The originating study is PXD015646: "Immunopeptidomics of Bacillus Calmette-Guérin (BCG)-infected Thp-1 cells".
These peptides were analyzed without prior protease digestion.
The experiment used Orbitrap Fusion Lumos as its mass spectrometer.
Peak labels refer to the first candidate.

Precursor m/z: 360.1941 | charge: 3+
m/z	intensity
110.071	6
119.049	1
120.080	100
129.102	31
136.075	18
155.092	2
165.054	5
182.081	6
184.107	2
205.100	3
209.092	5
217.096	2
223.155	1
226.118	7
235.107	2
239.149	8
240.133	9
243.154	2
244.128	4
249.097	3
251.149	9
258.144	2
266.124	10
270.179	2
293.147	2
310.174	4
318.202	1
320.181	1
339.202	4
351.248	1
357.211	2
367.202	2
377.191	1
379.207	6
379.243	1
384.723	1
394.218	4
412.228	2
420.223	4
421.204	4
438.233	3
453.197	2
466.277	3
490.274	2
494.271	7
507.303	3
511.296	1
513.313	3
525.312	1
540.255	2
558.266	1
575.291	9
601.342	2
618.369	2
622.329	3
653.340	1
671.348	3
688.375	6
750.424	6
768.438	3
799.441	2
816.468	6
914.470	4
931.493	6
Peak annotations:
y1 +Y	182.081
y2 +K	310.174
y3 +Q	438.233
y4 +H	575.291
y5 +L	688.375
y6 +K	816.468
y7 +D	931.493
y2-NH3	293.147
y3-H2O	420.223
y3-NH3	421.204
y4-NH3	558.266
y5-NH3	671.348
y6-NH3	799.441
y7-NH3	914.470
b4-NH3^2	244.128
a2	235.107
int LH-CO	223.155
int LH	251.149
int HQ	266.124
int DKL	357.211
int LHQ	379.207
int KLH	379.243
int HQK	394.218
int DKLH	494.271
int KLHQ	507.303
Imm-H	110.071
Imm-F	120.080
Imm-Y	136.075
Proposed peptide: FDKLHQKY
Confidence in the match: secure
Other contenders: none in contention
PTMs: none
Formula: C51H75N13O13
Calculated mass: 1077.5607 Da
Error: -0.2 ppm
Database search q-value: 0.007
Source protein: Holliday junction recognition protein (HJURP, Q8NCD3)
Position in protein: 584-591
Precursor neutral mass: 1077.560 Da
Order not fixed by the main ion series: none